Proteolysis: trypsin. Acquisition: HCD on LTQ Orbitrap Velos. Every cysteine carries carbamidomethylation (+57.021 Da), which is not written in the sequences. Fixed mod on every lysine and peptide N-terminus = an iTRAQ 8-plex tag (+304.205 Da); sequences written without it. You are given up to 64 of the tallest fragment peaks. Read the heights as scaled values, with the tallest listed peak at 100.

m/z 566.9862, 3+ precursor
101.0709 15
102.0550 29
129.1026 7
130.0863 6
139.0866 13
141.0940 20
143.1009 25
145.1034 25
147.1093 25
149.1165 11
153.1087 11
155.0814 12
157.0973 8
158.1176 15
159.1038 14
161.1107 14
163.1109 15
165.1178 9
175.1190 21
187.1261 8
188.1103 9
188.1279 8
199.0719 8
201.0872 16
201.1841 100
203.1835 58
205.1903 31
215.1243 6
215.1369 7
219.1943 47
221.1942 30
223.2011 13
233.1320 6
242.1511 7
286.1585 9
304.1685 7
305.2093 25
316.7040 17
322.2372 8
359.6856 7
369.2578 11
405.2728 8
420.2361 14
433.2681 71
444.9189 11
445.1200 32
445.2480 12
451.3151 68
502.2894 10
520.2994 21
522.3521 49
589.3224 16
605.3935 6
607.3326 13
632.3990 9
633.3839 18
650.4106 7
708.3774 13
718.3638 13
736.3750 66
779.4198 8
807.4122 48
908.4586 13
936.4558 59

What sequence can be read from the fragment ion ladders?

Neutral mass 1697.937 Da (precursor m/z 566.9862, 3+).

Series: y; read from: C-terminus; start: water plus a proton (19.018):
y1 451.3151: +432.2973 = K(+304.21)
y2 522.3521: +71.0370 = A
y3 650.4106: +128.0585 = Q
Step from the last y ion to MH+: 1048.53 = a gap, not read here

b ions, from the N-terminus, starting at a proton (1.007):
b1 433.2681: +432.2608 = Q with the terminal +304.21
b2 520.2994: +87.0313 = S
b3 607.3326: +87.0332 = S
b4 736.3750: +129.0424 = E
b5 807.4122: +71.0372 = A
b6 936.4558: +129.0436 = E

Given the precursor mass, the b ion at 936.4558 and the y ion at 650.4106 break bonds that are 113.08 apart: L/I

The match is the peptide QSSEAEIQAK. Its calculated mass is 1697.941 Da. Caveat: nothing in these steps tells L from I.

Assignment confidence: 0.99
Assignments: imm. Q = 101.0709, imm. E = 102.0550, whole tag = 305.2093, a1 = 405.2728, b1 = 433.2681, y1 = 451.3151, b2-H2O = 502.2894, b2 = 520.2994, y2 = 522.3521, b3-H2O = 589.3224, b3 = 607.3326, y3-H2O = 632.3990, y3-NH3 = 633.3839, y3 = 650.4106, a4 = 708.3774, b4-H2O = 718.3638, b4 = 736.3750, a5 = 779.4198, b5 = 807.4122, a6 = 908.4586, b6 = 936.4558